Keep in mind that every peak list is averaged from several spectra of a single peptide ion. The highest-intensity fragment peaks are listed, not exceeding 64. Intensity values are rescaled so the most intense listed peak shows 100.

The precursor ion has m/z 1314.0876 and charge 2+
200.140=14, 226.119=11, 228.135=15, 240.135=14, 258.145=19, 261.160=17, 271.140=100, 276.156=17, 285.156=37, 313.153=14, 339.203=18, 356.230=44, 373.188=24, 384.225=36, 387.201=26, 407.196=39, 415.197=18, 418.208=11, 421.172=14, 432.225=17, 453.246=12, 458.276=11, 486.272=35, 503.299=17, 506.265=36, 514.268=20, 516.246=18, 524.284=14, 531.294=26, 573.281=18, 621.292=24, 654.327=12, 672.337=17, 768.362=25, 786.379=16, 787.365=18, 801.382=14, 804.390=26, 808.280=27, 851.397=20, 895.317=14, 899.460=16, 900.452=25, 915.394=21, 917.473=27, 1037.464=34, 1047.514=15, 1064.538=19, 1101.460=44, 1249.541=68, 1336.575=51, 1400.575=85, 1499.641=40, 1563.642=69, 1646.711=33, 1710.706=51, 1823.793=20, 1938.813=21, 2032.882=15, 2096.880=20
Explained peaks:
200.14  int. NL-CO
228.14  int. NL
258.15  y_2-H2O+
261.16  int. LF
271.14  b_3+
276.16  y_2+
285.16  int. GNL
356.23  a_4+
384.23  b_4+
407.20  y_3+
421.17  int. FSAD
432.23  int. GNLF
503.30  a_5+
506.27  y_4+
514.27  b_5-NH3+
531.29  b_5+
621.29  y_5+
672.34  b_7-NH3+
768.36  y_6+
786.38  b_8-H2O+
787.37  b_8-NH3+
804.39  b_8+
851.40  y_7-CH4SO+
899.46  b_9-H2O+
900.45  b_9-NH3+
915.39  y_7+
917.47  b_9+
1037.46  y_9-CH4SO+
1047.51  b_10-NH3+
1064.54  b_10+
1101.46  y_9+
1249.54  y_11-CH4SO+
1336.58  y_12-CH4SO+
1400.58  y_12+
1499.64  y_13-CH4SO+
1563.64  y_13+
1646.71  y_14-CH4SO+
1710.71  y_14+
1823.79  y_15+
1938.81  y_16+
2032.88  y_18-CH4SO+
2096.88  y_18+
Assignment: VGNLFSADLFYSPDGEM(+15.99)FDVMEK 99%
Mods: oxidation on M17; Formula: C118H171N25O39S2; Share of listed intensity explained: 80%; Bond coverage: 15 of 22; Organism: Escherichia coli

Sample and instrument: The sample material stems from Escherichia coli. Frag. method: HCD.